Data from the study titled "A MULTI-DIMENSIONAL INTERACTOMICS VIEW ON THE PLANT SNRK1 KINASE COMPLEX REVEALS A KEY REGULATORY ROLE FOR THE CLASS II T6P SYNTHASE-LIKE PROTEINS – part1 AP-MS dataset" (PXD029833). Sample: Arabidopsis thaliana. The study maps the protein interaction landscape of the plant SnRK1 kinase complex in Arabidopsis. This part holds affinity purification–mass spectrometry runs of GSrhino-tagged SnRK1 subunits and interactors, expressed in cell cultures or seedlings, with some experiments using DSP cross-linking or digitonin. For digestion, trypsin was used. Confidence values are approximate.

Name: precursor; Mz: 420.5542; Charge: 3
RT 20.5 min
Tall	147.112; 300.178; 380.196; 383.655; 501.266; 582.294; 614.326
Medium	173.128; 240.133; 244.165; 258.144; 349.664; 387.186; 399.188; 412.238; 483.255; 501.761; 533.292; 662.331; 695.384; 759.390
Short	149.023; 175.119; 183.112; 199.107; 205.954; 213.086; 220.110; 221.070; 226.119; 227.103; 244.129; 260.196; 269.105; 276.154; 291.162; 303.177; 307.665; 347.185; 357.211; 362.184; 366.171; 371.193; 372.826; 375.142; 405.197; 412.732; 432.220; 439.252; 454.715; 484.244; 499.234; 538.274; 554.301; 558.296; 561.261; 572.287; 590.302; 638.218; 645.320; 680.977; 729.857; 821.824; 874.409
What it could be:
1. GSIKDPEKEEK: firm
Theoretical neutral mass: 1258.6405 Da; Mass error: +0.2 ppm; Share of listed intensity explained: 44%; Cleavages seen: 9 of 10; From protein: KH domain-containing protein At3g08620 (At3g08620, Q8GYR4); Location: 180-190; Precursor neutral mass: 1258.641 Da
Peak annotations: y1 (147.11); y2 (276.15); y3 (405.20); y4 (533.29); y5 (662.33); y6 (759.39); y6++ (380.20); y7 (874.41); y8++ (501.76); y9++ (558.30); b3 (258.14); b5 (501.27); y3-H2O (387.19); y6-H2O++ (371.19); b3-H2O (240.13); b5-H2O (483.26); b5-NH3 (484.24); int(PE-CO) (199.11); int(DP) (213.09); int(PE) (227.10); int(KD) (244.13); int(IKD) (357.21)